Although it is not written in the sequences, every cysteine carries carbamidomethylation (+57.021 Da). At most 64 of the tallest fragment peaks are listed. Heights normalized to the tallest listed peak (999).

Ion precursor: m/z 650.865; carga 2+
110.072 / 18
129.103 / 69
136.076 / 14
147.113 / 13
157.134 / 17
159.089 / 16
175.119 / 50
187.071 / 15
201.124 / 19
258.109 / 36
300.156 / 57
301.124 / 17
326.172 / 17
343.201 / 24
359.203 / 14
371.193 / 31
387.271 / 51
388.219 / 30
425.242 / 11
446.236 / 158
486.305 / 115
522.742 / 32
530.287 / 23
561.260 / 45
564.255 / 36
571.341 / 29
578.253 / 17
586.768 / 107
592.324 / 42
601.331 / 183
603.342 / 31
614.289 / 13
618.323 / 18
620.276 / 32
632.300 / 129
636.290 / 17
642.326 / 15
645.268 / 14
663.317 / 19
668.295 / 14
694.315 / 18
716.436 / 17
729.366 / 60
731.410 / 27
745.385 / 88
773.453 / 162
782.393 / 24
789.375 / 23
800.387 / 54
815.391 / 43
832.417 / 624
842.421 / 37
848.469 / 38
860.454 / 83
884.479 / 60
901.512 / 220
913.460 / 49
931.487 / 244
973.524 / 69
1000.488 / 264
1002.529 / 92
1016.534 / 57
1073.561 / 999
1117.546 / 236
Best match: VKGDQGLTDLVR
Assignment confidence: 99%
Theoretical neutral mass: 1299.7147 Da | Intensity explained: 36% | Backbone bonds with an ion: 9 of 11 | Neutral mass: 1299.715 Da | Order taken from the database: T8-D9, L10-V11
Ion assignments: 1073.561 is y10 | 901.512 is y8 | 601.331 is y11(2+) | 773.453 is y7 | 884.479 is y8-NH3 | 1016.534 is y9 | 387.271 is y3 | 175.119 is y1 | 592.324 is y11-H2O(2+) | 603.342 is y5 | 716.436 is y6

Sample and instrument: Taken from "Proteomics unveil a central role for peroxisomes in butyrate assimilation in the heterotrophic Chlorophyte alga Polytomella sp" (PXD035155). The biological source of the sample is Polytomella sp. SAG 198.80. The sample: strain: SAG 198.80; material: cells; medium: HAP medium with acetate (1 gC/L); time: exponential growth phase. Digest: trypsin. Measurements were performed with Q Exactive HF as the instrument.